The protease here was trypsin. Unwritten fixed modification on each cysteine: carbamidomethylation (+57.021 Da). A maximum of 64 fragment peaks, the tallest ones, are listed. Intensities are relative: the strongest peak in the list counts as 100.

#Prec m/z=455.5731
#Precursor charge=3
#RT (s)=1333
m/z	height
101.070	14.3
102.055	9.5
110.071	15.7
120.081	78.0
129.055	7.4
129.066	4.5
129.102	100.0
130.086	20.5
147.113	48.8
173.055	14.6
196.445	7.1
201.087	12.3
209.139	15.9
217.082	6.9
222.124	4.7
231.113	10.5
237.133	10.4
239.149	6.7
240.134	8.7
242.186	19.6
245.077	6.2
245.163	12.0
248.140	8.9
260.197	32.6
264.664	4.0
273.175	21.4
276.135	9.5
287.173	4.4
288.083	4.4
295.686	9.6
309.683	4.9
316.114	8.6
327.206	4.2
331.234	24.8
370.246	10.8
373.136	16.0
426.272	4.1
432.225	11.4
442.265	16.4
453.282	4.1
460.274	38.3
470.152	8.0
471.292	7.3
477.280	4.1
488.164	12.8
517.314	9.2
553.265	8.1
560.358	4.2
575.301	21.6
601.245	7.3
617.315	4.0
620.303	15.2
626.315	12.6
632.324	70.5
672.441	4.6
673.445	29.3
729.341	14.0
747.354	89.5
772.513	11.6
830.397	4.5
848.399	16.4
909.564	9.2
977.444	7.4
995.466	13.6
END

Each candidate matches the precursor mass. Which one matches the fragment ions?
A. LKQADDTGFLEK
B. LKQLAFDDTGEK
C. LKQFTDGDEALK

C

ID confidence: very strong
Peak assignments:
| m/z | ion |
|---|---|
| 101.070 | immonium Q |
| 102.055 | immonium E |
| 120.081 | immonium F |
| 129.102 | y1-H2O |
| 130.086 | y1-NH3 |
| 147.113 | y1 |
| 173.055 | internal DG |
| 201.087 | internal EA |
| 217.082 | internal TD |
| 242.186 | b2 |
| 245.077 | internal DE |
| 248.140 | internal QF-CO |
| 260.197 | y2 |
| 276.135 | internal QF |
| 288.083 | internal DGD |
| 309.683 | b5++ |
| 316.114 | internal DEA |
| 331.234 | y3 |
| 370.246 | b3 |
| 373.136 | internal GDEA |
| 442.265 | y4-H2O |
| 460.274 | y4 |
| 517.314 | b4 |
| 553.265 | b10++ |
| 575.301 | y5 |
| 617.315 | y11-H2O++ |
| 626.315 | y11++ |
| 632.324 | y6 |
| 729.341 | y7-H2O |
| 747.354 | y7 |
| 830.397 | y8-H2O |
| 848.399 | y8 |
| 977.444 | y9-H2O |
| 995.466 | y9 |